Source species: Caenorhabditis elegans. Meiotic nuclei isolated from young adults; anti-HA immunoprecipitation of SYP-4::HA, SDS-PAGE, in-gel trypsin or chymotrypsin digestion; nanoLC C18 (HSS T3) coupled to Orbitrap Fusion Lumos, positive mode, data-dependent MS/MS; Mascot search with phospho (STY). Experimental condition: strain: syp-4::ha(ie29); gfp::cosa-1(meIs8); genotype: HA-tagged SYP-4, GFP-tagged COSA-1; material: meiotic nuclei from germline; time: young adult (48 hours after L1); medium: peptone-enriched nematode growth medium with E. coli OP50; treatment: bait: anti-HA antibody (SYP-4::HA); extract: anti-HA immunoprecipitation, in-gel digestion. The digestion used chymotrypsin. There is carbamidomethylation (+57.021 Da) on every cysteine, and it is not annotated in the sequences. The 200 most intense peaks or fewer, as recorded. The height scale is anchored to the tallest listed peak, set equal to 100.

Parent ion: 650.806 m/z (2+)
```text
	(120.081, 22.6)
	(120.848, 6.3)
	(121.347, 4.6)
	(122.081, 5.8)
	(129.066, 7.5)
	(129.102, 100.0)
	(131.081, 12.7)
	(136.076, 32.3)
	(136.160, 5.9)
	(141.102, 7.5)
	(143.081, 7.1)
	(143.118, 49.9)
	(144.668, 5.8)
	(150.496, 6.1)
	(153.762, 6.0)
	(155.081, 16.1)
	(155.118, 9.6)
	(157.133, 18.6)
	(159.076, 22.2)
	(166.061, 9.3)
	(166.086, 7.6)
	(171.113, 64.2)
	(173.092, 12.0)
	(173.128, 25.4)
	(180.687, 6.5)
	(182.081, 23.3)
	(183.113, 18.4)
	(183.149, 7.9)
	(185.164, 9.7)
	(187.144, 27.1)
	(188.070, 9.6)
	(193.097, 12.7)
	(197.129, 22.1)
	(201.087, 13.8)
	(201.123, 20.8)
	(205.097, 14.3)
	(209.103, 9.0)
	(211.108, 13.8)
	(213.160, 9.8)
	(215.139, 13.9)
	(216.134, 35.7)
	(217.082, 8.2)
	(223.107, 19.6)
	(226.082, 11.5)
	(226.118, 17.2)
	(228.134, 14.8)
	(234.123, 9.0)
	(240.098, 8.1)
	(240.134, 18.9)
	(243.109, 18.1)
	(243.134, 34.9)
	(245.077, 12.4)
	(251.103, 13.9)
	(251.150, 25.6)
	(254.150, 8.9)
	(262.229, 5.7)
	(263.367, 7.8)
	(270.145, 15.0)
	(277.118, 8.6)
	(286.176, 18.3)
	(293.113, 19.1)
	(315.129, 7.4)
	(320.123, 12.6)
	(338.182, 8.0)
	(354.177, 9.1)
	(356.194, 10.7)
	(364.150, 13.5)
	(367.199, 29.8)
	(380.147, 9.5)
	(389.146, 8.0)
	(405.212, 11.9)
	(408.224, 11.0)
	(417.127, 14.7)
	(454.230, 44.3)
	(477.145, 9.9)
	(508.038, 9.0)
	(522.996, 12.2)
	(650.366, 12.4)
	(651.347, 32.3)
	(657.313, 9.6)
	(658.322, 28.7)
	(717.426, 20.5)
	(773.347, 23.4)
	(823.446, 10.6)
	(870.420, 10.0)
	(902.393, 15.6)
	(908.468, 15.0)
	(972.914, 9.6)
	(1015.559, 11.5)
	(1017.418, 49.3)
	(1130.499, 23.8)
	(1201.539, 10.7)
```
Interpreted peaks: 120.08 F immonium, 136.08 Y immonium, 143.12 a2, 171.11 b2, 182.08 y1, 320.12 internal DGF, 367.20 y3, 417.13 internal DEDG, 454.23 y4, 658.32 y6, 773.35 y7, 902.39 y8, 1017.42 y9, 1130.50 y10, 1201.54 y11
Match: VAIDEDGFSKGY
Confidence in the match: confident
Chemical formula: C58H85N13O21
Theoretical neutral mass: 1299.5983 Da
Matched intensity: 29%
Bonds covered: 9 of 11
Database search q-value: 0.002
Observed mass: 1299.597 Da
Peptide ends: one end was not made by the enzyme
Residues whose order the peaks leave open: G7-F8, K10-G11